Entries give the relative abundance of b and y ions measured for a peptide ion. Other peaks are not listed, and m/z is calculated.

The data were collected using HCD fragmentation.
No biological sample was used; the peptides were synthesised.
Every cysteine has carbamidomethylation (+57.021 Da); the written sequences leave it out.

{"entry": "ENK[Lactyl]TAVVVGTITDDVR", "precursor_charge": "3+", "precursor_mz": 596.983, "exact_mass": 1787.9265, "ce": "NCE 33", "mz_values": [175.119,244.093,274.187,358.185,359.690,389.214,407.719,410.214,444.209,457.253,485.764,488.259,504.241,545.257,587.327,605.289,616.294,643.354,715.362,718.373,758.380,814.430,819.421,876.442,913.499,970.520,975.511,1074.579], "intensity_values": [130,44,999,18,21,167,34,7,115,23,13,7,182,42,10,948,165,14,381,302,7,254,258,926,31,16,252,32], "assignment": ["y1","b2","y2","b6²⁺","y6²⁺","y3","b7²⁺","y7²⁺","b3","b8²⁺","b9²⁺","y9²⁺","y4","b4","y11²⁺","y5","b5","b12²⁺","b6","y6","b14²⁺","b7","y7","y8","b8","b9","y9","y10"]}

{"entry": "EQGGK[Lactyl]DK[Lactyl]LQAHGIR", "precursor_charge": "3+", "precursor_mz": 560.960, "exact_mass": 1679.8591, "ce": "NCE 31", "mz_values": [175.119,241.645,258.108,277.164,288.203,341.193,345.224,397.735,444.209,482.283,497.793,553.320,555.307,655.365,681.379,683.875,687.294,712.386,776.416,794.463,887.411,994.579,1109.606], "intensity_values": [642,85,127,57,76,54,487,230,30,386,413,586,999,224,566,278,21,978,20,381,3,69,111], "assignment": ["y1","y4²⁺","b2","y5²⁺","y2","y6²⁺","y3","y7²⁺","b7²⁺","y4","y8²⁺","y5","y9²⁺","y10²⁺","y6","y11²⁺","b6","y12²⁺","y13²⁺","y7","b7","y8","y9"]}

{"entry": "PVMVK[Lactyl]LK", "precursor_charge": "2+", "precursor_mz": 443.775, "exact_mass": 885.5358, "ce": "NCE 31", "mz_values": [147.113,197.128,260.197,314.180,328.169,395.249,427.237,460.313,559.381,627.353,690.422,740.438,789.490], "intensity_values": [125,546,75,96,140,4,81,218,210,34,999,7,390], "assignment": ["y1","b2","y2","b5²⁺","b3","y6²⁺","b4","y3","y4","b5","y5","b6","y6"]}